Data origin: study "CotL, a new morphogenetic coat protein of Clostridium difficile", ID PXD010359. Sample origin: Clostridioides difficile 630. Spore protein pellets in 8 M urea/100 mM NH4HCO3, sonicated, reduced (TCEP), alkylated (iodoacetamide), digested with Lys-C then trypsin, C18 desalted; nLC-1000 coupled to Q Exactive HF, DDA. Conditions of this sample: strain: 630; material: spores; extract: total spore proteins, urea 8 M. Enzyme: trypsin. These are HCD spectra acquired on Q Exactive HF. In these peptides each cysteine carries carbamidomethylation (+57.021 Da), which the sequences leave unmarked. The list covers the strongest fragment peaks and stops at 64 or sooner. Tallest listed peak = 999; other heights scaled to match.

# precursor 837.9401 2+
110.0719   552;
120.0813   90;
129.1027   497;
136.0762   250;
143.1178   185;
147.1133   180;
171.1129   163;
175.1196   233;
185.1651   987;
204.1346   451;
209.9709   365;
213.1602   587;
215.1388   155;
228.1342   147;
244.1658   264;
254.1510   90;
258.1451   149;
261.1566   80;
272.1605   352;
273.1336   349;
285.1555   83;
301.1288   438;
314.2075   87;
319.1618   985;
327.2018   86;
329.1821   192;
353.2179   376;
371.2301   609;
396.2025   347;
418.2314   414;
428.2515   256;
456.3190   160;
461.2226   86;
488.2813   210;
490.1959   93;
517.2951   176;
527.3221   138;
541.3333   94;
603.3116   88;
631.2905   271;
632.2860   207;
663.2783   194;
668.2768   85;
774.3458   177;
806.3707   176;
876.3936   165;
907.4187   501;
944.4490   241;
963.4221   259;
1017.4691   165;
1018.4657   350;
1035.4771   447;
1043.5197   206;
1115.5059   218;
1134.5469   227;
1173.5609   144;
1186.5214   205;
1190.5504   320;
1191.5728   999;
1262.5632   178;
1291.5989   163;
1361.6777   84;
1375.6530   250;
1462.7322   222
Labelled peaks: y1 = 147.1133, y2 = 204.1346, y3 = 319.1618, y4 = 418.2314, y5 = 517.2951, y7 = 806.3707, y8 = 907.4187, y9 = 1035.4771, y10 = 1134.5469, y11 = 1191.5728, y13 = 1361.6777, y14 = 1462.7322, b2 = 213.1602, b3 = 314.2075, b4 = 371.2301, b6 = 541.3333, y1-H2O = 129.1027, y9-H2O = 1017.4691, y9-NH3 = 1018.4657, y11-H2O = 1173.5609, b4-H2O = 353.2179, a2 = 185.1651, internal GI-CO = 143.1178, internal GI = 171.1129, internal IT = 215.1388, internal VQ = 228.1342, internal ITG-H2O = 254.1510, internal ITG = 272.1605, internal GVQ = 285.1555, internal GIGV = 327.2018, internal VQT = 329.1821, internal TCEV = 490.1959
Candidates, best first: {"VITGIGVQTCEVVDGK": "99%"}
Error: -0.1 ppm; Intensity explained: 59%; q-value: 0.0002; Protein's organism: Clostridioides difficile; Stretches of unproven order: V1-I2, C10-E11